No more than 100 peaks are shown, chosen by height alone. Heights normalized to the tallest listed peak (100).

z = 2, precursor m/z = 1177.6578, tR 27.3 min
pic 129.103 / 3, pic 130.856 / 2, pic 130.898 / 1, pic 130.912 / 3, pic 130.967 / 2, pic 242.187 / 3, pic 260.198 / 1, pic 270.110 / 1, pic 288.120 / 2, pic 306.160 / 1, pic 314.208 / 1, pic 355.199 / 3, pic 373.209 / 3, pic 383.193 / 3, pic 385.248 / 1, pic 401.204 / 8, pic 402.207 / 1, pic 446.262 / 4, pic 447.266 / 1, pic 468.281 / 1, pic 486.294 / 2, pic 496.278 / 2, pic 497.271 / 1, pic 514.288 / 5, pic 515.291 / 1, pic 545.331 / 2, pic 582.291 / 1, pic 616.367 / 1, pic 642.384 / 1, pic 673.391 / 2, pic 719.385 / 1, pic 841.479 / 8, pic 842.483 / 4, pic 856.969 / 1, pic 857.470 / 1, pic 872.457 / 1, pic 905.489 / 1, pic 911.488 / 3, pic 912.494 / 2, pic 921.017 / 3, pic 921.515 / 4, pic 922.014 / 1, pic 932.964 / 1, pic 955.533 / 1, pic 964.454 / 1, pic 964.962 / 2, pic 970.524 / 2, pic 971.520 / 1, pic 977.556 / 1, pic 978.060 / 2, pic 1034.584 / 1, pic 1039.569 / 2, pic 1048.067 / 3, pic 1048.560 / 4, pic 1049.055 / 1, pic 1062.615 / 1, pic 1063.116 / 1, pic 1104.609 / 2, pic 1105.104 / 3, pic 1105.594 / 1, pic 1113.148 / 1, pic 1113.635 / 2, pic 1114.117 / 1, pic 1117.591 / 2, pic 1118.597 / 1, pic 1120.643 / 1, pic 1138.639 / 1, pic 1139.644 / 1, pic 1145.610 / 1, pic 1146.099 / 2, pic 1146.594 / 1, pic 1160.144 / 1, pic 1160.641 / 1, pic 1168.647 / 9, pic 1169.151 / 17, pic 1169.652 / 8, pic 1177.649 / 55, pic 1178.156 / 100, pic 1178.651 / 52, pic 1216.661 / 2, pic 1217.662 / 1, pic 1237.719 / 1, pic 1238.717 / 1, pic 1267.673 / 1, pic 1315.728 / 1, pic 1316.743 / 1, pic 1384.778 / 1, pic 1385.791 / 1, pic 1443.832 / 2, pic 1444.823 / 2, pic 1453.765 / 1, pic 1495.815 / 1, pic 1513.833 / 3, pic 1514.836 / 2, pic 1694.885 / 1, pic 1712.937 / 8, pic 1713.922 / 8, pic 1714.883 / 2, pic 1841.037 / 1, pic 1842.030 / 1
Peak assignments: 260.198 = y2 +IK, 446.262 = y4 +GE, 545.331 = y5 +V, 616.367 = y6 +A, 673.391 = y7 +G, 841.479 = y9 +PA, 970.524 = y10 +E, 1117.591 = y11 +F, 1216.661 = y12 +V, 1315.728 = y13 +V, 1443.832 = y14 +K, 1712.937 = y17 +PGD, 856.969 = y17++, 1841.037 = y18 +K, 921.017 = y18++, 977.556 = y19++ +I, 1062.615 = y21++ +GI, 288.120 = b3 +ETG, 401.204 = b4 +I, 514.288 = b5 +I, 642.384 = b6 +K, 911.488 = b9 +PGD, 1039.569 = b10 +K, 1138.639 = b11 +V, 1237.719 = b12 +V, 1384.778 = b13 +F, 1513.833 = b14 +E, 905.489 = b18++, 1048.067 = b21++ +VGE, 1104.609 = b22++ +I, 129.103 = y1-H2O, 242.187 = y2-H2O, 270.110 = b3-H2O, 383.193 = b4-H2O, 496.278 = b5-H2O, 1120.643 = b11-H2O, 1495.815 = b14-H2O, 373.209 = a4, 486.294 = a5, 1168.647 = prec-H2O++, 1169.151 = prec-NH3++, 1177.649 = prec++, 385.248 = internal TGII, 497.271 = internal PGDKV, 402.207 = b4 isotope, 447.266 = y4 isotope, 515.291 = b5 isotope, 842.483 = y9 isotope, 857.470 = y17++ isotope, 912.494 = b9 isotope, 921.515 = y18++ isotope, 922.014 = y18++ 2nd isotope, 971.520 = y10 isotope, 978.060 = y19++ isotope, 1048.560 = b21++ isotope, 1049.055 = b21++ 2nd isotope, 1063.116 = y21++ isotope, 1105.104 = b22++ isotope, 1118.597 = y11 isotope, 1139.644 = b11 isotope, 1169.652 = prec-NH3++ isotope, 1178.156 = prec++ isotope, 1178.651 = prec++ 2nd isotope, 1217.662 = y12 isotope, 1238.717 = b12 isotope, 1385.791 = b13 isotope, 1444.823 = y14 isotope, 1514.836 = b14 isotope, 1842.030 = y18 isotope
Call: ETGIIKPGDKVVFEPAGAVGEIK, probability 0.99
Modifications: none
Chemical formula: C107H176N26O33
Theoretical neutral mass: 2353.2893 Da
Mass error: +5.0 ppm
Peptide ends: one end was not made by the enzyme
Order not fixed by the main ion series: E1-T2, P7-D9, P15-A16, G20-E21

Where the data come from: Species in the dataset: Nitratidesulfovibrio vulgaris str. Hildenborough and Methanococcus maripaludis S2. Sample conditions: treatment: monoculture; material: whole cells; medium: CCMA medium, anaerobic, 37 °C; time: stationary phase. Proteins were subjected to digestion with trypsin. Measured on Orbitrap Exploris 480 (HCD).